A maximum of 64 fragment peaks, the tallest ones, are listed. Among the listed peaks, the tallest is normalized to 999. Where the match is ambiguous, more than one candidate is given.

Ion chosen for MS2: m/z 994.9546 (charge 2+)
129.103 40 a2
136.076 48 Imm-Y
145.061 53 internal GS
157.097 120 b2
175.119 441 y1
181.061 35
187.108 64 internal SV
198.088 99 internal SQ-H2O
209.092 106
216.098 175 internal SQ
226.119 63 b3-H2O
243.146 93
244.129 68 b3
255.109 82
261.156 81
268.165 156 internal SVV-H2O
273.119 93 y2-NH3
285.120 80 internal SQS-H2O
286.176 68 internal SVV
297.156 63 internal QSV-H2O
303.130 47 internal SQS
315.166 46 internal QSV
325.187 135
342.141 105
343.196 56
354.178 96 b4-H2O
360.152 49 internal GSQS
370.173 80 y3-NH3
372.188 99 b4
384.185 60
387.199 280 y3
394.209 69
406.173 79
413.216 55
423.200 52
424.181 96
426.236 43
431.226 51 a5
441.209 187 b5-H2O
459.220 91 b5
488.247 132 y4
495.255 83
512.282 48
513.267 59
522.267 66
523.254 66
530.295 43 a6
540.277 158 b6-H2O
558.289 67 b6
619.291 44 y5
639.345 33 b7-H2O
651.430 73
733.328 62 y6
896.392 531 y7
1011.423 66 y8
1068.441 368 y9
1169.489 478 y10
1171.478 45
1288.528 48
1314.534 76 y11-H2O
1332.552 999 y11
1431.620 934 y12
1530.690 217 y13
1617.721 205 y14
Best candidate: VGSQSVVYTGDYNMTPDR
Confidence: 99%
Calculated monoisotopic mass: 1987.8946 Da; Precursor mass error: +0.0 ppm; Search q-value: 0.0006; Precursor neutral mass: 1987.895 Da; Order taken from the database: V1-G2, P16-D17

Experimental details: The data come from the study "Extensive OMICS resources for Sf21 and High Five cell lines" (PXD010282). Species listed for the study: Spodoptera frugiperda and Trichoplusia ni. Sample details: strain: Sf21; material: cells; extract: tryptic peptides, high pH reversed-phase prefractionated; method: MaxQuant Andromeda peak list, HCD FTMS. The proteins had been digested by trypsin. Note that fragments of known charge are reported as if singly charged.